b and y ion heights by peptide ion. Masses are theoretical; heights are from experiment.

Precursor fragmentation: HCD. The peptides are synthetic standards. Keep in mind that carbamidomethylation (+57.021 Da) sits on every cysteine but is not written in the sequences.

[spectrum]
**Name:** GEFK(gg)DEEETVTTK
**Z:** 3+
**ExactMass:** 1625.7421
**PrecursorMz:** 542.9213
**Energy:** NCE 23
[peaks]
147.11 = 3 [y1];
187.07 = 27 [b2];
248.16 = 4 [y2];
275.17 = 3 [y5(2+)];
334.14 = 4 [b3];
339.69 = 1 [y6(2+)];
349.21 = 14 [y3];
410.68 = 3 [b6(2+)];
448.28 = 10 [y4];
475.20 = 2 [b7(2+)];
526.24 = 2 [y9(2+)];
539.72 = 4 [b8(2+)];
549.32 = 23 [y5];
576.28 = 6 [b4];
590.24 = 2 [b9(2+)];
647.31 = 26 [y10(2+)];
678.37 = 22 [y6];
691.30 = 2 [b5];
720.85 = 100 [y11(2+)];
807.41 = 9 [y7];
820.35 = 6 [b6];
936.45 = 2 [y8];
949.39 = 6 [b7];
1051.48 = 6 [y9]

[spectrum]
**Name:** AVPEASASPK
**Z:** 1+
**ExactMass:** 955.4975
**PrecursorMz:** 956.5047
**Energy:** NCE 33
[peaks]
147.11 = 4 [y1];
244.17 = 30 [y2];
331.20 = 39 [y3];
397.21 = 3 [b4];
402.23 = 8 [y4];
468.25 = 7 [b5];
489.27 = 20 [y5];
555.28 = 6 [b6];
560.30 = 20 [y6];
626.31 = 7 [b7];
713.35 = 11 [b8];
786.40 = 100 [y8]

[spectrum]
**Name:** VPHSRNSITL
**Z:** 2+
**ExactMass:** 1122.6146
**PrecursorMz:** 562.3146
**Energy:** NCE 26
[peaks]
132.10 = 2 [y1];
197.13 = 7 [b2];
233.15 = 15 [y2];
334.19 = 7 [b3];
389.70 = 8 [b7(2+)];
446.24 = 15 [b8(2+)];
464.25 = 100 [y8(2+)];
496.77 = 18 [b9(2+)];
512.78 = 62 [y9(2+)];
703.41 = 1 [y6];
778.40 = 3 [b7];
790.44 = 12 [y7];
891.48 = 12 [b8];
927.50 = 20 [y8];
1024.55 = 4 [y9]

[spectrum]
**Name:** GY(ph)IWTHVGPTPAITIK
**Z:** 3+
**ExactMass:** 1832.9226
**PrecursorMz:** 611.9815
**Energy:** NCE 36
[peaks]
147.11 = 25 [y1];
260.20 = 14 [y2];
301.06 = 100 [b2];
321.71 = 3 [y6(2+)];
361.24 = 19 [y3];
414.14 = 17 [b3];
419.67 = 12 [b6(2+)];
474.33 = 9 [y4];
545.37 = 3 [y5];
567.34 = 12 [y11(2+)];
600.22 = 4 [b4];
642.42 = 35 [y6];
701.27 = 3 [b5];
743.47 = 3 [y7];
838.33 = 5 [b6];
840.52 = 11 [y8];
897.54 = 42 [y9];
937.40 = 7 [b7];
994.42 = 8 [b8];
996.61 = 17 [y10];
1133.67 = 2 [y11]

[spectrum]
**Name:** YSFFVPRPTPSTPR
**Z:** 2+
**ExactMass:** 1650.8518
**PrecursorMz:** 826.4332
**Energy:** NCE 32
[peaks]
175.12 = 55 [y1];
251.10 = 30 [b2];
272.17 = 58 [y2];
373.22 = 12 [y3];
398.17 = 70 [b3];
504.78 = 61 [y9(2+)];
545.24 = 58 [b4];
554.32 = 21 [y10(2+)];
557.30 = 30 [y5];
627.85 = 15 [y11(2+)];
644.31 = 18 [b5];
701.39 = 15 [y12(2+)];
755.40 = 100 [y7];
897.46 = 36 [b7];
1008.56 = 21 [y9];
1095.56 = 18 [b9];
1279.65 = 6 [b11];
1380.69 = 30 [b12]

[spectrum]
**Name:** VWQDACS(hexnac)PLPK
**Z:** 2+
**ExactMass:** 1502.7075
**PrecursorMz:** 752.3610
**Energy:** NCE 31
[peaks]
147.11 = 3 [y1];
244.17 = 71 [y2];
286.15 = 100 [b2];
414.21 = 17 [b3];
454.30 = 60 [y4];
529.24 = 5 [b4];
600.28 = 6 [b5];
904.44 = 12 [y6];
975.48 = 6 [y7];
1090.51 = 23 [y8];
1218.57 = 36 [y9]

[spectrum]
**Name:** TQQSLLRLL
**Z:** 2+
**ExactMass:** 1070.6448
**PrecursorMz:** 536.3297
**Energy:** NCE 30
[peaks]
132.10 = 1 [y1];
230.11 = 67 [b2];
245.19 = 6 [y2];
358.17 = 9 [b3];
401.29 = 15 [y3];
414.24 = 8 [b7(2+)];
421.78 = 2 [y7(2+)];
445.20 = 3 [b4];
470.78 = 2 [b8(2+)];
485.81 = 3 [y8(2+)];
514.37 = 20 [y4];
558.29 = 1 [b5];
627.46 = 14 [y5];
714.49 = 51 [y6];
827.47 = 5 [b7];
842.55 = 100 [y7]